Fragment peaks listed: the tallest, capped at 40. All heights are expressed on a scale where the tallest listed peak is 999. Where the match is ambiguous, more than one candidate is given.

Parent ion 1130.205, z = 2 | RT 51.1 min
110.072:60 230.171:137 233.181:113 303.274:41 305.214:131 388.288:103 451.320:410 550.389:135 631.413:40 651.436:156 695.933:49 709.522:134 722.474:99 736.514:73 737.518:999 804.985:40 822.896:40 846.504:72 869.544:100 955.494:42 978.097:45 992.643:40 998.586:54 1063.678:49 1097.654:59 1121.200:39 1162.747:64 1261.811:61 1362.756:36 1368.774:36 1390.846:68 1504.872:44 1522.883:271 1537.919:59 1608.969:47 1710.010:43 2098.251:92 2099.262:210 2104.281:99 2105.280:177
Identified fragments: tag ion (305.214), y1+ (451.320), y2+ (550.389), b7++ (631.413), y3+ (651.436), b8++ (695.933), a1+ (709.522), y4+ (722.474), b1+ (737.518), b10++ (804.985), b11-H2O++ (846.504), y5+ (869.544), b4+ (992.643), y6+ (998.586), b5+ (1063.678), y7+ (1097.654), prec-H2O++ (1121.200), b6+ (1162.747), b7+ (1261.811), b8+ (1390.846), y12-H2O+ (1504.872), y12+ (1522.883), b9+ (1537.919), b10+ (1608.969), b11+ (1710.010)
Rank 1: [TMTpro]-K[TMTpro]PGTAVVEFATVK[TMTpro]
Probability correct: 99%
Calculated mass: 2258.3820 Da
Matched intensity: 71%
Bonds covered: 10 of 12
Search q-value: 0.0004
Precursor neutral mass: 2258.395 Da
Order not fixed by the main ion series: P2-T4

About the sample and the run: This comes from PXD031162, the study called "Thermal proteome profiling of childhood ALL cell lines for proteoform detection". Sample source (organism): Homo sapiens. Sample conditions: material: cells; health: childhood B cell precursor acute lymphoblastic leukemia; extract: soluble protein after heat treatment; fraction: 55. The digest was prepared with trypsin. Fragmentation by HCD; spectra measured on Q Exactive HF.